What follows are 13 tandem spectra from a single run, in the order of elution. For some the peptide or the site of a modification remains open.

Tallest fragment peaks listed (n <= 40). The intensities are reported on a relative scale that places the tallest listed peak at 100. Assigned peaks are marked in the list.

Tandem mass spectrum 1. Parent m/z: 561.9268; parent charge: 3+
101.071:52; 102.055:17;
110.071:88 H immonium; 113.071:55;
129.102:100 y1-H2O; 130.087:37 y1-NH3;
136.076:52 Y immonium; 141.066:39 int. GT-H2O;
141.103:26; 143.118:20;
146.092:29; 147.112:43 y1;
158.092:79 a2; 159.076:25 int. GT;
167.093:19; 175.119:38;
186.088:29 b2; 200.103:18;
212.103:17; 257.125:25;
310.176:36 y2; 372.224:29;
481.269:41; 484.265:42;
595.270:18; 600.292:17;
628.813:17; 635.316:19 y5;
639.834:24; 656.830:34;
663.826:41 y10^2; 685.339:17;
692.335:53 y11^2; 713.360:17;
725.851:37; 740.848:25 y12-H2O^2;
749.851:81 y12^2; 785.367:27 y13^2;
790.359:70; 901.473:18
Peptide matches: {"NADGTVRYD(+57.02)STHYK": "30%"}

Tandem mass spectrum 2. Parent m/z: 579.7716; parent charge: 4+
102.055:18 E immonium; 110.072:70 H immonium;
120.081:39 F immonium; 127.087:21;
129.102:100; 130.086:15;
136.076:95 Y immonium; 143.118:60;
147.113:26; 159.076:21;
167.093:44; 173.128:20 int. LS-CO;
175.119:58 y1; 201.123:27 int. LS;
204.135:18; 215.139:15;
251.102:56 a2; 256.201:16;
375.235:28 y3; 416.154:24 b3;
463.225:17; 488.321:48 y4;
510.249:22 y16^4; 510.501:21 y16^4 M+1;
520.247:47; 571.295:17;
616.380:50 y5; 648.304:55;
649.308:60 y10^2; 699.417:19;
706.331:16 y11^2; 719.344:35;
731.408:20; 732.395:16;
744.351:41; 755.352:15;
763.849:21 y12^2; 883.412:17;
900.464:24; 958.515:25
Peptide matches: {"DYHFKVDNDENEH(+57.02)QLSLR": "15%", "DYHFKVDND(+57.02)ENEHQLSLR": "10%", "DYHFKVDNDENE(+57.02)HQLSLR": "5%", "DYHFKVDNDE(+57.02)NEHQLSLR": "5%"}
The fragments leave the site open.

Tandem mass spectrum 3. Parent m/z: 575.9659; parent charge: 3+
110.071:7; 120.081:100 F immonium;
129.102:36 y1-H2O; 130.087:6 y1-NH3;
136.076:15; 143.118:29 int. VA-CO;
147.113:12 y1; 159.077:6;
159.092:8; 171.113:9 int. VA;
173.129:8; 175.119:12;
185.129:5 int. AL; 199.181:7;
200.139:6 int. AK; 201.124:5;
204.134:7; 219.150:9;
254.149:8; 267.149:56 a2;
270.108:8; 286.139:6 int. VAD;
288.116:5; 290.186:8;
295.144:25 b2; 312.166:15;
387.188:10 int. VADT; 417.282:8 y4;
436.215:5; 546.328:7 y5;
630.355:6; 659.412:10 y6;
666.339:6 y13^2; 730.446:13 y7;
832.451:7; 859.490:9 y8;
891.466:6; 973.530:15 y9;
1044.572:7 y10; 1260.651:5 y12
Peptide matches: {"FFVADTANEALEAAKK with an M+1 precursor": "99%"}
Protein's organism: Equus caballus

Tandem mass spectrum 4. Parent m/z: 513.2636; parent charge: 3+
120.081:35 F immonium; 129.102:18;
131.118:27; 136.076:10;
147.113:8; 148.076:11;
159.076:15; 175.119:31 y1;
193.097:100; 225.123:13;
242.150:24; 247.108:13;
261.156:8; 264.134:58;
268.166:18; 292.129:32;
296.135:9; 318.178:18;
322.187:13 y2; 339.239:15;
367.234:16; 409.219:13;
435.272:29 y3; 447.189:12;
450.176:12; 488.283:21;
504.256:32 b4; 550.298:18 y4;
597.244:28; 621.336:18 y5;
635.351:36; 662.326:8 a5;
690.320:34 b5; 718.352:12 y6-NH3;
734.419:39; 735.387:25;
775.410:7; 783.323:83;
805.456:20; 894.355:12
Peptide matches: {"ARFEE(+57.02)LNADLFR": "70%"}

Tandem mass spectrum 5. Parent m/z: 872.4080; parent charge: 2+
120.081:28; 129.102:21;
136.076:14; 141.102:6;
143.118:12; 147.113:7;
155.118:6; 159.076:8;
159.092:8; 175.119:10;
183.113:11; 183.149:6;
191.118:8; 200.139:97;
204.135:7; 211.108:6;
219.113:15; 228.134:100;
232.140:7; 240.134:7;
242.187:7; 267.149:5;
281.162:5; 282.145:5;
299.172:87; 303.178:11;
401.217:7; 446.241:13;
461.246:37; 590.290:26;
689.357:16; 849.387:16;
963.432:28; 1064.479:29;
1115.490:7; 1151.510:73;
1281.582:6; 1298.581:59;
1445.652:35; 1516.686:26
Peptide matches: no confident match

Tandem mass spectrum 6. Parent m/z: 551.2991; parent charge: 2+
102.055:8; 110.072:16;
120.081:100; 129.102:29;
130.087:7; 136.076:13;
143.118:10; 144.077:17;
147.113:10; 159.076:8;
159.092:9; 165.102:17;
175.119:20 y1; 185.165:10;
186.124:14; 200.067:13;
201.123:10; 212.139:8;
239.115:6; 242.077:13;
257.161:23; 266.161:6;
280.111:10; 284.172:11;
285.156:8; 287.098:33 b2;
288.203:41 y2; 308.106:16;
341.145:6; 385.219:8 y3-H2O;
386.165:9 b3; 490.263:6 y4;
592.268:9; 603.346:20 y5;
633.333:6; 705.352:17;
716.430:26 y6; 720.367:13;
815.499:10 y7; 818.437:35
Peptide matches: {"(+57.02)-DNVILSDIR": "50%", "D(+57.02)NVILSDIR": "20%"}
The fragments leave the site open.

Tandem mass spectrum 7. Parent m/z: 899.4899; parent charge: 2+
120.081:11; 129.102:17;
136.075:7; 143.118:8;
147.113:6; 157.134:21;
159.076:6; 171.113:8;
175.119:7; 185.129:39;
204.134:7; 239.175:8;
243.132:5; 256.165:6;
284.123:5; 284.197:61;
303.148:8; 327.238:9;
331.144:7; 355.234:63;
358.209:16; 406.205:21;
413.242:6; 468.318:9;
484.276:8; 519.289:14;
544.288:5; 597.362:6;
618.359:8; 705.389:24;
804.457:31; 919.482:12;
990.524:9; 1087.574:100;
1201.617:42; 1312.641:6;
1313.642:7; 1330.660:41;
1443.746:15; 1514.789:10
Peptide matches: unassigned

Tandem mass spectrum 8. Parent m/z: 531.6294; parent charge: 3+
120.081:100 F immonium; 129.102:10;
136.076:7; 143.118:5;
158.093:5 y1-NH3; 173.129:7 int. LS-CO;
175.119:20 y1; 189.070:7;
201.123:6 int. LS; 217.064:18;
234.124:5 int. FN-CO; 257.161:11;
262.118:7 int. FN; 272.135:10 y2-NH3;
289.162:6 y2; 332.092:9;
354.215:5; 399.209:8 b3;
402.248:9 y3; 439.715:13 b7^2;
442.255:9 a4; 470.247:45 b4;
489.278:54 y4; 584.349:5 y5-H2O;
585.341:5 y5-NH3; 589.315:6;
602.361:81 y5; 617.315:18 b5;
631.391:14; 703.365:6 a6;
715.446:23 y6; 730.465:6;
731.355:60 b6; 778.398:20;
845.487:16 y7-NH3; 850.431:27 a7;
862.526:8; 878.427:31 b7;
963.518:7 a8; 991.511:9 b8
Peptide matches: {"(+57.02)-RGQAFNFLLSLNR": "70%"}

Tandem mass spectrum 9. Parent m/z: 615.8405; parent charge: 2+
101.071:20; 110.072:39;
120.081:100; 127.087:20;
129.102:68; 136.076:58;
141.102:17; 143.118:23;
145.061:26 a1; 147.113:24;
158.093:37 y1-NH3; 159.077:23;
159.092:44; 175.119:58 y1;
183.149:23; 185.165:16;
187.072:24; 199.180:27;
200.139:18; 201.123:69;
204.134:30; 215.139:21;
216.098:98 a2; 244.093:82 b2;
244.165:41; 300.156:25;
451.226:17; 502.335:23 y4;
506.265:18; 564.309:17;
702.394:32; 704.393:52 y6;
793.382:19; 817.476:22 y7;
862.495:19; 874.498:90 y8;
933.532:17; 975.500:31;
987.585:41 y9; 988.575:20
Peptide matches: {"D(+57.02)ALGISDTLIR": "45%", "(+57.02)-DALGISDTLIR": "25%"}
The fragments leave the site open.

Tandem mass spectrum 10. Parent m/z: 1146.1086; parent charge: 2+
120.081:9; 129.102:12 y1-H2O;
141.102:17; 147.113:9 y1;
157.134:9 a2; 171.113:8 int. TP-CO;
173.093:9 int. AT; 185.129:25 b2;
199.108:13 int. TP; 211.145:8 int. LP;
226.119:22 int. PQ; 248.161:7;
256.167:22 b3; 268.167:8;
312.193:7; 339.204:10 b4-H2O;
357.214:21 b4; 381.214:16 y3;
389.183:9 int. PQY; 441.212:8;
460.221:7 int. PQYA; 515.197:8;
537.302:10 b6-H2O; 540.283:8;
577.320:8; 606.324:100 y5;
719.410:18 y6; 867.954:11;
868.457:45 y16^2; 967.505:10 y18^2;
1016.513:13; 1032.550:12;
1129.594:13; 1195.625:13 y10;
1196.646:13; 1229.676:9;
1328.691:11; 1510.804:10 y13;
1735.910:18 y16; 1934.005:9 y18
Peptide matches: {"LAATPTPGASQ(+0.98)VYEALLPQYAK with an M+1 precursor": "90%"}
Protein's organism: Equus caballus

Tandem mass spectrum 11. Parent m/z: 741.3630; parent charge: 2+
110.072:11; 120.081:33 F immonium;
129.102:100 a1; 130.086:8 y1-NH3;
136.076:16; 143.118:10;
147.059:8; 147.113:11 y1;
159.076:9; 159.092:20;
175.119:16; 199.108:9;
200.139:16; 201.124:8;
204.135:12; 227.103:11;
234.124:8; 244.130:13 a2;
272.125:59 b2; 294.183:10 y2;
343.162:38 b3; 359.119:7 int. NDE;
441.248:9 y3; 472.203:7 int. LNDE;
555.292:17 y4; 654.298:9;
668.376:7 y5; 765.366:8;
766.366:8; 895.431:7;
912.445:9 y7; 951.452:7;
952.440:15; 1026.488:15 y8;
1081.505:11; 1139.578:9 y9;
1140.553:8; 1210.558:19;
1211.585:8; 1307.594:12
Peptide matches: {"(+57.02)-VDALNDEINFFK": "55%", "VD(+57.02)ALNDEINFFK": "20%"}
The fragments leave the site open.

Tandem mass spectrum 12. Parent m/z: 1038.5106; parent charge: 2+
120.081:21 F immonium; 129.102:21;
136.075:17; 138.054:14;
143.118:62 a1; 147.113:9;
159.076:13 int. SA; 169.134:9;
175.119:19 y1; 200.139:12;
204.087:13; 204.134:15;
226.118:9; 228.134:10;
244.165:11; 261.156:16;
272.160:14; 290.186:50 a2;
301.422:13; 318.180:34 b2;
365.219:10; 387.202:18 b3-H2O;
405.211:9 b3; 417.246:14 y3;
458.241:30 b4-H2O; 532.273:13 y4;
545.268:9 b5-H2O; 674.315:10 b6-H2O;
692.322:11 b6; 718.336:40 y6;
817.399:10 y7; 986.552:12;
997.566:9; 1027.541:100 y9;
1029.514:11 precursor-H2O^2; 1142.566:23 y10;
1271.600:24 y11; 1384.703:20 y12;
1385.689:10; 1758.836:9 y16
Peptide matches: {"(+57.02)-LFSASELEDPLVGEDLER": "70%"}

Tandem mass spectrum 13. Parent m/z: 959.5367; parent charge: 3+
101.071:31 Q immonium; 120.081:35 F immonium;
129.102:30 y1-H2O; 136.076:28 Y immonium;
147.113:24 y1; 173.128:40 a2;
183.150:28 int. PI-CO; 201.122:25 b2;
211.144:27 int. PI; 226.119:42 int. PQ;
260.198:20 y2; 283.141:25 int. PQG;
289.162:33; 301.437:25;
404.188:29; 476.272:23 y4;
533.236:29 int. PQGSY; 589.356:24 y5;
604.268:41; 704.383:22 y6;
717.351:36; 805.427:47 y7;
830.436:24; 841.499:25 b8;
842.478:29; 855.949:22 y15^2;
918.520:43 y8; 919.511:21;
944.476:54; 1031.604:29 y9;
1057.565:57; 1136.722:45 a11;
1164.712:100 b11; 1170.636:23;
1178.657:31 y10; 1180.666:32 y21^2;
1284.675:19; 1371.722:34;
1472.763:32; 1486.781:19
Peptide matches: {"SLQSVGLRPIIPQGSYFLITDISELK with an M+2 precursor": "99%"}
Protein's organism: Equus caballus

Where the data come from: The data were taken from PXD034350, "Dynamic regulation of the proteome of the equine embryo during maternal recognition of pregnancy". The sample under study is from Equus caballus. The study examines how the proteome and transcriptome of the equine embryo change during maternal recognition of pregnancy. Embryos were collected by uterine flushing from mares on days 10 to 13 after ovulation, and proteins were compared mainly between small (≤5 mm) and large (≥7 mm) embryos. Experimental condition: material: embryo (conceptus). The digesting enzyme was trypsin. The spectra come from Q Exactive HF, and fragmentation was by HCD.